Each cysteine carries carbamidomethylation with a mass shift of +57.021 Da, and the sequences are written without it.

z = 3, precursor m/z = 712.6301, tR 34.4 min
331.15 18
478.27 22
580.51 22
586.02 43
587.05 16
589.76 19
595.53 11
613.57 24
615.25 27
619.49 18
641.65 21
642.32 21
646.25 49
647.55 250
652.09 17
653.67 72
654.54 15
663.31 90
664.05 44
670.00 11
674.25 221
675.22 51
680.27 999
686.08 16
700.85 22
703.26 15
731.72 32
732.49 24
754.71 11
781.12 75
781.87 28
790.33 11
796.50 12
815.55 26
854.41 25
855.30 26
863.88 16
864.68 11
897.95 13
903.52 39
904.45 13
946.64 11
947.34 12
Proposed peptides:
  LSAHS[Phospho]PGHVS[Phospho]GHFMAEPSK, probability 0.90
  LS[Phospho]AHSPGHVS[Phospho]GHFMAEPSK, probability 0.10
Modified residues: phosphorylation on S5 and phosphorylation on S10
Molecular formula: C86H132N26O32P2S
Calculated mass: 2134.8697 Da
Precursor mass error: -0.6 ppm
Intensity explained: 47%
Backbone bonds with an ion: 1 of 18
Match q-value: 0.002
Organism: Mus musculus
Observed mass: 2134.868 Da
Residues whose order the peaks leave open: L1-S5, P6-K19
Peak assignments under the best match: 680.27 prec-H3PO4+++, 781.12 y(14)++, 615.25 b(12)-H3PO4++, 815.55 y(15)-H3PO4++, 854.41 b(16)-H3PO4++, 478.27 b(5)-H3PO4

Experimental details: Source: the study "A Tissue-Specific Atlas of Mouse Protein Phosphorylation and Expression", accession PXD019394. Material from Mus musculus was analysed. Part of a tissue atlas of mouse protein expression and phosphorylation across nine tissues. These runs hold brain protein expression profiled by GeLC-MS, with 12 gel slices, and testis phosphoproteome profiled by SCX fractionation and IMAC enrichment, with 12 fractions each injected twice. Tissue protein extracts separated by SDS-PAGE (65 µg), gel slices digested in-gel with trypsin; phosphopeptides enriched by SCX fractionation and IMAC; LC-MS/MS on LTQ-Velos-Orbitrap. Sample details: run type: fraction series; material: testis; extract: phosphopeptides, SCX-IMAC enrichment; fraction: 12. Proteins were cut into peptides with trypsin. Peptide fragmentation: CID. Fragment m/z values are accurate only to about 0.5.